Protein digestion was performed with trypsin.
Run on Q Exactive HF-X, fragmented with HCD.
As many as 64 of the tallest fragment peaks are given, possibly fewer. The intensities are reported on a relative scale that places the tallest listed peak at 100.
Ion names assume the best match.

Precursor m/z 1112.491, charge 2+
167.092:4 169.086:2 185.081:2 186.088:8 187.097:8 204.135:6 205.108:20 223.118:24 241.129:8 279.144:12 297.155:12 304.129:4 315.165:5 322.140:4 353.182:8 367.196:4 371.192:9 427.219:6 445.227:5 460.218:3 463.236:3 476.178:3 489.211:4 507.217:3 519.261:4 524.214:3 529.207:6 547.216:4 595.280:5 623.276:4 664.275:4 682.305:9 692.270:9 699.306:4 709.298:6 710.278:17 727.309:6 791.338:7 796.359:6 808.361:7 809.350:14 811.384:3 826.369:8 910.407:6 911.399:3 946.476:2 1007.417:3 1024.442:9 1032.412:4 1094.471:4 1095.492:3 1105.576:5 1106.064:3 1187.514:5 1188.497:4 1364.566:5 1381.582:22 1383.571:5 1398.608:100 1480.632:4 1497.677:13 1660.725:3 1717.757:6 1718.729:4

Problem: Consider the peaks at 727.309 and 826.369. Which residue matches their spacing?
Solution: The gap comes to 99.060. The residue that fits is valine (V), residue mass 99.068.

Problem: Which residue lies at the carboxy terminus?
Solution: Lysine (K)

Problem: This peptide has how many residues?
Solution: 20 residues in total.

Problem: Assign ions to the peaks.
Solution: 204.135 y2 +GK | 367.196 y3 +Y | 595.280 y5 +NN | 682.305 y6 +S | 796.359 y7 +N | 910.407 y8 +N | 1024.442 y9 +N | 1187.514 y10 +Y | 1398.608 y12 +PN | 1497.677 y13 +V | 1660.725 y14 +Y | 1717.757 y15 +G | 186.088 b2 +AN | 507.217 b5 +YGT | 727.309 b7 +GY | 826.369 b8 +V | 1007.417 y9-NH3 | 1381.582 y12-NH3 | 1480.632 y13-NH3 | 489.211 b5-H2O | 547.216 b6-NH3 | 709.298 b7-H2O | 710.278 b7-NH3 | 808.361 b8-H2O | 809.350 b8-NH3 | 699.306 a7 | 304.129 int(YGT-H2O) | 322.140 int(YGT)

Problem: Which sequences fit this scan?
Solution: ANYGTGYVPNYNNNSNNYGK, high, 99%

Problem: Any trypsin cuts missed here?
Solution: No site was missed.

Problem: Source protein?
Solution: RNA helicase (PF3D7_1445900, Q8IL13), residues 38 to 57.

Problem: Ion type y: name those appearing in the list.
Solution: y2, y3, y5, y6, y7, y8, y9, y10, y12, y13, y14 and y15.